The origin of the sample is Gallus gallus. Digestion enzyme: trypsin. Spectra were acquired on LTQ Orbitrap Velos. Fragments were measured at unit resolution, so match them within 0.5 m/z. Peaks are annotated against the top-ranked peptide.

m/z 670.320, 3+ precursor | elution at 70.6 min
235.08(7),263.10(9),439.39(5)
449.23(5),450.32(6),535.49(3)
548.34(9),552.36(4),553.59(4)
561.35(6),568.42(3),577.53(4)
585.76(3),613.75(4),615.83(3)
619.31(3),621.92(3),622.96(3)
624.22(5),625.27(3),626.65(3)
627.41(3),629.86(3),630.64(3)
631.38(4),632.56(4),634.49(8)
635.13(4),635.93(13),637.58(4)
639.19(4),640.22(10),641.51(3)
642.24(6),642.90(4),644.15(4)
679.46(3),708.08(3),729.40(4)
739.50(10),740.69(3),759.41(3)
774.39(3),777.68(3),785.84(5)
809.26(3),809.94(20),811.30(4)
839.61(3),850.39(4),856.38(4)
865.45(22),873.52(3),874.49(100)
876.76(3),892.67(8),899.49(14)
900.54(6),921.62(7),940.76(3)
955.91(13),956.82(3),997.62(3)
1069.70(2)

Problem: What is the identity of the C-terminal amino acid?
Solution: That is lysine (K).

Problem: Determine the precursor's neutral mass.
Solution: The neutral mass is 2007.938 Da, from (m/z − 1.00728) × 3.

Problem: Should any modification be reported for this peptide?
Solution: Modified: yes (carbamidomethylation on C11).

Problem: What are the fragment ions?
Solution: b2 at 263.10, y3 at 439.39, b4 at 449.23, y8^2+ at 535.49, b11^2+ at 635.93, y5 at 739.50, y5 isotope at 740.69, b7 at 839.61, y6 at 899.49, y6 isotope at 900.54, y15^2+ at 955.91, b9 at 997.62, y8 at 1069.70

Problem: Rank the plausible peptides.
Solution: VYEGKVYTGLC[+57.0215]NWYEK
Assignment confidence: 0.99

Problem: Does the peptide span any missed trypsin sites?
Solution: Cleavage was missed after K5, for a total of 1.

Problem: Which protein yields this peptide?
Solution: Metalloproteinase inhibitor 3 (TIMP3, P26652), residues 109 to 124.

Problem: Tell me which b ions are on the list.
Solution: b2, b4, b7, b9 and b11.

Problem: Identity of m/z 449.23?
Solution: m/z 449.23 is b4: the first 4 residues (VYEG), charge 1+.